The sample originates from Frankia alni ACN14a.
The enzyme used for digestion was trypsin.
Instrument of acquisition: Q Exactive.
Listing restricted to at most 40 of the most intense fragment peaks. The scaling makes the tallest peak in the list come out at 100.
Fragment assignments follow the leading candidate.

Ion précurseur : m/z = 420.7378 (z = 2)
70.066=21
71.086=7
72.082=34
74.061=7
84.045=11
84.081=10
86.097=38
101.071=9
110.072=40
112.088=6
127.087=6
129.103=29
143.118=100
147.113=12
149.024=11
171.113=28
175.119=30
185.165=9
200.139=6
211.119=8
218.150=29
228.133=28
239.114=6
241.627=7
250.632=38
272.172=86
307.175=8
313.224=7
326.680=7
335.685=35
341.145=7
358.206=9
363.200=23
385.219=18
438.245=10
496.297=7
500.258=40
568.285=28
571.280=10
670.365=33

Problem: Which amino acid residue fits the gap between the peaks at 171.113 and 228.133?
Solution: Gap 57.020: glycine (G), residue mass 57.021.

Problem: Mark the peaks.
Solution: 175.12 = y1 +R; 363.20 = y3 +TS; 500.26 = y4 +H; 250.63 = y4^2; 307.18 = y5^2 +L; 670.37 = y6 +G; 335.69 = y6^2; 385.22 = y7^2 +V; 171.11 = b2 +AV; 228.13 = b3 +G; 241.63 = y4-18^2; 326.68 = y6-18^2; 143.12 = a2; 200.14 = a3; 211.12 = int(HT-28); 239.11 = int(HT); 72.08 = Imm-V; 74.06 = Imm-T; 86.10 = Imm-L/I; 110.07 = Imm-H; 112.09 = Imm-R-17

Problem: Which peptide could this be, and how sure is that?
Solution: AVGLHTSR, firm

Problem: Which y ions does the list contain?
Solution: y1, y3, y4, y5, y6 and y7.

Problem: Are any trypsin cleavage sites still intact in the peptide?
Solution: No missed sites.

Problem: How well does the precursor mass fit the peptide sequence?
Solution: The mass error is -0.4 ppm, as the calculated m/z is 420.7380.

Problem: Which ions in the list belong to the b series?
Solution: b2 and b3.